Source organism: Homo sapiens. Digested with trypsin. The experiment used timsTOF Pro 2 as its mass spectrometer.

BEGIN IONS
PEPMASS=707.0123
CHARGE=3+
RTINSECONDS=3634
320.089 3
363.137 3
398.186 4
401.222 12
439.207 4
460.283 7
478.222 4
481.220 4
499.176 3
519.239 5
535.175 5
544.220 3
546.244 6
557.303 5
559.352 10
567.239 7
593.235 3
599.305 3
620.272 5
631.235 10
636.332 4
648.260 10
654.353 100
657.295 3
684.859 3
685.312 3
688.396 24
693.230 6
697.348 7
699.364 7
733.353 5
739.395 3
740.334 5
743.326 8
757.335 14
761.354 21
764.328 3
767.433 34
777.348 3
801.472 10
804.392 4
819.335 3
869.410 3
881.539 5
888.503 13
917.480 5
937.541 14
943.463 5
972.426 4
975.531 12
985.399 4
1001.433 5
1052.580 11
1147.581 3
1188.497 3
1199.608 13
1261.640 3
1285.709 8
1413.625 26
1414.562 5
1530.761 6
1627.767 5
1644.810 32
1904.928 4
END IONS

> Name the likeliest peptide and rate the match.
SQATSPGQTNGDSSLEVLATR, probability 0.99

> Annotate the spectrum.
m/z 460.283: y(4)
m/z 559.352: y(5)
m/z 688.396: y(6)
m/z 757.335: b(8)
m/z 801.472: y(7)
m/z 888.503: y(8)
m/z 943.463: y(19)-H2O²⁺
m/z 972.426: b(10)
m/z 975.531: y(9)
m/z 1147.581: y(11)
m/z 1261.640: y(12)
m/z 1413.625: b(15)-H2O
m/z 1627.767: y(16)-NH3
m/z 1644.810: y(16)
Further peaks fit a co-eluting peptide: SQM[+15.9949]DGLIPGVEPR (2+), giving b(5) 535.175, b(6) 648.260, y(6) 654.353, y(7) 767.433, y(9) 937.541